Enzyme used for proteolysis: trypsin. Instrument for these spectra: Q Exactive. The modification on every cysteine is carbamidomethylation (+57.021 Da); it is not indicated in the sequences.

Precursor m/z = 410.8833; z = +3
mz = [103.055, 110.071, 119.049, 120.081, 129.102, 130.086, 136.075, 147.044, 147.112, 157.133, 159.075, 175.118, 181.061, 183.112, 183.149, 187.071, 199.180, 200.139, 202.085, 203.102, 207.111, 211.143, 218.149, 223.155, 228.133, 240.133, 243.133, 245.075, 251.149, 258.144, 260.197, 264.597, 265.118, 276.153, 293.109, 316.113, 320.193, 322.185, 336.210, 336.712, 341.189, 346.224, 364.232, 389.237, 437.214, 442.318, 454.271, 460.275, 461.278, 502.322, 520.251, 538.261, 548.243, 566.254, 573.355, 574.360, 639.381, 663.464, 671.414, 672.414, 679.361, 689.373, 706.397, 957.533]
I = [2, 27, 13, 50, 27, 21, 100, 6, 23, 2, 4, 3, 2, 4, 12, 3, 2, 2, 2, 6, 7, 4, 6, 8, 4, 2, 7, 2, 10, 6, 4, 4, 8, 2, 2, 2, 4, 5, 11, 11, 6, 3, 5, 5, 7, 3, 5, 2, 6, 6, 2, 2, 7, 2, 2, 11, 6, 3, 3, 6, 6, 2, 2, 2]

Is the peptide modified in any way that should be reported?
No reportable modification.

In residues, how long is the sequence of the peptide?
10 residues in total.

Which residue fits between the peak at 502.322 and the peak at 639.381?
Observed difference: 137.059. Matching residue: histidine (H). Residue mass: 137.059.

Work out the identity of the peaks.
y1+ 147.112, y2+ 276.153, y3+ 389.237, y4+ 502.322, y5+ 639.381, y5++ 320.193, b2+ 293.109, y1-H2O+ 129.102, y1-NH3+ 130.086, y2-H2O+ 258.144, a2+ 265.118, int. DA-CO 159.075, int. DA 187.071, int. LH-CO 223.155, int. LE 243.133, int. ED 245.075, int. LH 251.149, int. EDA 316.113, int. ALH 322.185, int. LHI 364.232, int. DALH 437.214, immonium H 110.071, immonium Y 136.075

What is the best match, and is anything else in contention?
1. YEDALHILEK, probability 99%

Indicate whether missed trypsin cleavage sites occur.
None.